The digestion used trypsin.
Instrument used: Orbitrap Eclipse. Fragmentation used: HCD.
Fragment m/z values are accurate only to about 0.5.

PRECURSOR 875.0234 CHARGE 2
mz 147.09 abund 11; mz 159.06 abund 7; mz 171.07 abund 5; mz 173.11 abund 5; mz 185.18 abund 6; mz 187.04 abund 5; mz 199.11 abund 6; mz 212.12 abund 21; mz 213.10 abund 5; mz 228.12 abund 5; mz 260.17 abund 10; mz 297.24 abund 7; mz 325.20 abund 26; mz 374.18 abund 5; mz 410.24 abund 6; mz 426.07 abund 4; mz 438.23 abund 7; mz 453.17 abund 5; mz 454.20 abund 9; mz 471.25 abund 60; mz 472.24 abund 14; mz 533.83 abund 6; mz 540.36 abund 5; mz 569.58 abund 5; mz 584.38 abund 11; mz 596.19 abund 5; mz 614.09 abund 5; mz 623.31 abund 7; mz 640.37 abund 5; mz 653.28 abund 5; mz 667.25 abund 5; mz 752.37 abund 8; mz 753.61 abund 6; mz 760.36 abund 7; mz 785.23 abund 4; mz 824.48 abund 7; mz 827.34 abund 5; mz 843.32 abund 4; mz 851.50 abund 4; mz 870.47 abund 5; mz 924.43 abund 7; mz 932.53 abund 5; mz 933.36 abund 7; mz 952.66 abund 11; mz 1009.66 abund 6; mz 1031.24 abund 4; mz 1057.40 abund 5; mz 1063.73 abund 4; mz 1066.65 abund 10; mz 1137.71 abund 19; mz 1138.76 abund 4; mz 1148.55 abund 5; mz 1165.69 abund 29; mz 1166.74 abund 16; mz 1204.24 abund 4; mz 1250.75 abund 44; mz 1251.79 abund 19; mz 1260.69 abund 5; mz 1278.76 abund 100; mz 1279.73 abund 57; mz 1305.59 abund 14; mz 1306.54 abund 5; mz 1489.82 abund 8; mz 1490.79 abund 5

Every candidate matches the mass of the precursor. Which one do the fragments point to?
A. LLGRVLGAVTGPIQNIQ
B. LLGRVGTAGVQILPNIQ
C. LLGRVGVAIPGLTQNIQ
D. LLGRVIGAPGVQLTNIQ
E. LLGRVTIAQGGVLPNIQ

Candidate E. b and y ions that find a matching peak: 5 for A, 11 for B, 6 for C, 4 for D and 15 for E.

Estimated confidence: 0.99
Explained peaks: [(147.09, "y1"), (260.17, "y2"), (374.18, "y3"), (471.25, "y4"), (584.38, "y5"), (640.37, "b6"), (824.48, "b8"), (952.66, "b9"), (1009.66, "b10"), (1066.65, "b11"), (1165.69, "b12"), (1278.76, "b13"), (1489.82, "b15"), (453.17, "y4-H2O"), (454.20, "y4-NH3"), (623.31, "b6-NH3"), (1260.69, "b13-H2O"), (199.11, "a2"), (1137.71, "a12"), (1250.75, "a13"), (472.24, "y4 13C"), (1166.74, "b12 13C"), (1279.73, "b13 13C"), (1490.79, "b15 13C")]